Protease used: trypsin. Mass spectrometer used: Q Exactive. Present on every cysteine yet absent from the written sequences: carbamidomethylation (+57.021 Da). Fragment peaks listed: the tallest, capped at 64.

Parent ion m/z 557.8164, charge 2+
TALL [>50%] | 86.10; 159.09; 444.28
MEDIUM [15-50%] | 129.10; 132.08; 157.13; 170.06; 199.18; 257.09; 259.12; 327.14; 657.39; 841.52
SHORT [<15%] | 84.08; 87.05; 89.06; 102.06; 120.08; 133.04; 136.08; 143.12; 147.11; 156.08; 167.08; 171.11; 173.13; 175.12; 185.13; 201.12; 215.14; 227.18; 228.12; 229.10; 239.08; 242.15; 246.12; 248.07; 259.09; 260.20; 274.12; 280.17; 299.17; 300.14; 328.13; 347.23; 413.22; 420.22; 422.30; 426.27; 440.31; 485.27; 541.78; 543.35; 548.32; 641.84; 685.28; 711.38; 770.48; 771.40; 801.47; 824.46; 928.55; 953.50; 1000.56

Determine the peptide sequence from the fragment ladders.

The 2+ precursor at m/z 557.8164 corresponds to a neutral mass of 1113.618 Da.

The y ions, taken from the C-terminus, build up from water plus a proton (19.018):
y1 147.11: +128.09 = K
y2 260.20: +113.09 = L/I
y3 347.23: +87.03 = S
y4 444.28: +97.05 = P
y5 543.35: +99.07 = V
y6 657.39: +114.04 = N
y7 770.48: +113.09 = L/I
y8 841.52: +71.04 = A
y9 928.55: +87.03 = S
Remaining mass between the last y ion and MH+: 186.08 = W

The peptide comes out as WSAINVPSLK, calculated mass 1113.618 Da. The steps do not tell L from I, so the letters chosen there are not shown by the ladders.

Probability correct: 0.99
Interpreted peaks: 86.10 = immonium L/I | 444.28 = y4 | 159.09 = immonium W | 129.10 = y1-18 | 841.52 = y8 | 657.39 = y6 | 327.14 = b3-18 | 157.13 = internal-AI-28 | 928.55 = y9 | 147.11 = y1 | 770.48 = y7 | 84.08 = immonium K-17 | 299.17 = internal-AIN | 543.35 = y5 | 426.27 = y4-18 | 260.20 = y2 | 274.12 = b2 | 185.13 = internal-AI | 246.12 = a2 | 347.23 = y3